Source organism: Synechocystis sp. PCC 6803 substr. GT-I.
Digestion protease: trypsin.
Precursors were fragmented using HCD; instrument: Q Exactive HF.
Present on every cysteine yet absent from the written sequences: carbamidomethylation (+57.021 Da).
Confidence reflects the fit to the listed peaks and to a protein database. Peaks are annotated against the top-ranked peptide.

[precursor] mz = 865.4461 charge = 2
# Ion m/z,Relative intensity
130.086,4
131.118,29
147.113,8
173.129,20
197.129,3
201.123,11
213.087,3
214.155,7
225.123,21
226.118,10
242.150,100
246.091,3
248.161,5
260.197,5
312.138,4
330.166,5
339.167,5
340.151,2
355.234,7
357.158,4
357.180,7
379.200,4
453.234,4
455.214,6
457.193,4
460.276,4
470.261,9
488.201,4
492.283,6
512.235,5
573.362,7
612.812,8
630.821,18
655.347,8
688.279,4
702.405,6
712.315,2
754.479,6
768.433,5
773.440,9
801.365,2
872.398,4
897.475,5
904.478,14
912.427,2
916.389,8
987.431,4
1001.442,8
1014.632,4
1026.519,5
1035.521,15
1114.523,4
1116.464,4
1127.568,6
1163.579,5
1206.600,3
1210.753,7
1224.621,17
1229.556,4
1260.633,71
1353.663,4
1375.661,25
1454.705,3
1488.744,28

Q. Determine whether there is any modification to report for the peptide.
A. No reportable modification.

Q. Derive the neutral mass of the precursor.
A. Multiplying (m/z − 1.00728) by 2 gives a neutral mass of 1728.878 Da.

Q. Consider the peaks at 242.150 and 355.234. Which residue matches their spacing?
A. They sit 113.084 apart, and that matches leucine or isoleucine (L/I) (residue mass 113.084).

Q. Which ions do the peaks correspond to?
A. y(1)+ +K 147.113 | y(2)+ +I 260.197 | y(4)+ +AE 460.276 | y(5)+ +L 573.362 | y(6)+ +E 702.405 | y(7)+ +A 773.440 | y(8)+ +M 904.478 | y(9)+ +M 1035.521 | y(10)+ +Q 1163.579 | y(11)+ +P 1260.633 | y(11)++ 630.821 | y(12)+ +D 1375.661 | y(13)+ +I 1488.744 | b(2)+ +LQ 242.150 | b(3)+ +I 355.234 | b(4)+ +D 470.261 | y(1)-NH3+ 130.086 | b(2)-NH3+ 225.123 | b(4)-NH3+ 453.234 | a(2)+ 214.155 | int DP 213.087 | int PQ 226.118 | int PQM 357.158 | int QID 357.180 | int PQMM 488.201 | int PQMMAE 688.279

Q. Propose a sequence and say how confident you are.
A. LQIDPQMMAELAEIK (prob. 99%)
Probably co-isolated: SIEAGPLEDPMTEPTEEIYLMTK, charge 3, m/z 865.41; its peaks: b(2)+ 201.123 | y(2)+ 248.161 | b(3)+ 330.166 | y(3)+ 379.200 | y(4)+ 492.283 | y(5)+ 655.347 | y(6)+ 768.433 | y(7)+ 897.475 | b(9)+ 912.427 | y(8)+ 1026.519 | y(9)+ 1127.568 | y(10)+ 1224.621 | y(11)+ 1353.663 | y(12)+ 1454.705